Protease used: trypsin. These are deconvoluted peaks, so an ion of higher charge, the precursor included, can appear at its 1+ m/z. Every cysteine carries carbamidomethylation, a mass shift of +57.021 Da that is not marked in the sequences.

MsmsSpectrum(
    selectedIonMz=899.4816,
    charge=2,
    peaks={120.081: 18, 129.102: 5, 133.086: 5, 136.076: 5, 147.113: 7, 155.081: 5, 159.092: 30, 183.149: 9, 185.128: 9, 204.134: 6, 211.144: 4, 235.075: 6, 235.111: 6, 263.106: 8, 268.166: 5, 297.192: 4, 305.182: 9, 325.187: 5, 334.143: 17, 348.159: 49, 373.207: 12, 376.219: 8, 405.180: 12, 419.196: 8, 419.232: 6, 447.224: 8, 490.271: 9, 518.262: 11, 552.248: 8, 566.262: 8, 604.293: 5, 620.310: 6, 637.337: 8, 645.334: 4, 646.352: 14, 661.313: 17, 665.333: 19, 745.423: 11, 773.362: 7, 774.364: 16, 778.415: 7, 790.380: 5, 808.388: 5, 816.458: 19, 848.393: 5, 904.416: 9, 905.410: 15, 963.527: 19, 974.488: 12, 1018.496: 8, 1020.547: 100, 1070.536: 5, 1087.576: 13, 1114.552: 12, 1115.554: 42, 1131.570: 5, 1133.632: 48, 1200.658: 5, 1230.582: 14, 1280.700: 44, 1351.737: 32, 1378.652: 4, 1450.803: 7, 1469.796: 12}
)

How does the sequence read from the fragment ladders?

The precursor at m/z 899.4816, charge 2+, has a neutral mass of 1796.949 Da.

y series read C-terminus first; origin at water plus a proton (19.018):
y1 147.113: +128.095 = K
y2 204.134: +57.021 = G
y3 305.182: +101.048 = T
y4 376.219: +71.037 = A
y? 646.352: +270.133 = a gap consistent with N + R
y? 745.423: +99.071 = V
y? 816.458: +71.035 = A
y? 963.527: +147.069 = F
y? 1020.547: +57.020 = G
y? 1133.632: +113.085 = L/I
y? 1280.700: +147.068 = F
y? 1351.737: +71.037 = A
y? 1450.803: +99.066 = V
Remainder from the last y ion to MH+: 347.15 = an unassigned stretch

b series, read from the N-terminus, beginning at a proton (1.007):
b2 185.128: +184.121 = a gap consistent with A + L/I
b3 348.159: +163.031 = M(+31.99)
b4 447.224: +99.065 = V
b5 518.262: +71.038 = A
b6 665.333: +147.071 = F
b7 778.415: +113.082 = L/I

That gives (184.121 Da)M[Dioxidation]VAFLGFAV(270.133 Da)ATGK; these steps do not settle the rest. Read L as L or I.

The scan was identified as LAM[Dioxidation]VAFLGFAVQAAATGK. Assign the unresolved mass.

LA accounts for the 184.121 gap (calc. 184.121).
QAA accounts for the 270.133 gap (calc. 270.133).
Total: 1796.949 Da calculated, 1796.949 Da from the precursor.

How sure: 90%
Peak labels: 147.11 y1+, 204.13 y2+, 305.18 y3+, 376.22 y4+, 646.35 y7+, 745.42 y8+, 816.46 y9+, 963.53 y10+, 1020.55 y11+, 1133.63 y12+, 1280.70 y13+, 1351.74 y14+, 1450.80 y15+, 185.13 b2+, 348.16 b3+, 447.22 b4+, 518.26 b5+, 665.33 b6+, 778.42 b7+, 129.10 y1-H2O+, 419.23 a4+, 490.27 a5+, 637.34 a6+, 235.08 int(AM[Dioxidation]), 235.11 int(M[Dioxidation]V-CO), 263.11 int(M[Dioxidation]V), 334.14 int(AM[Dioxidation]V), 405.18 int(AM[Dioxidation]VA), 120.08 imm(F)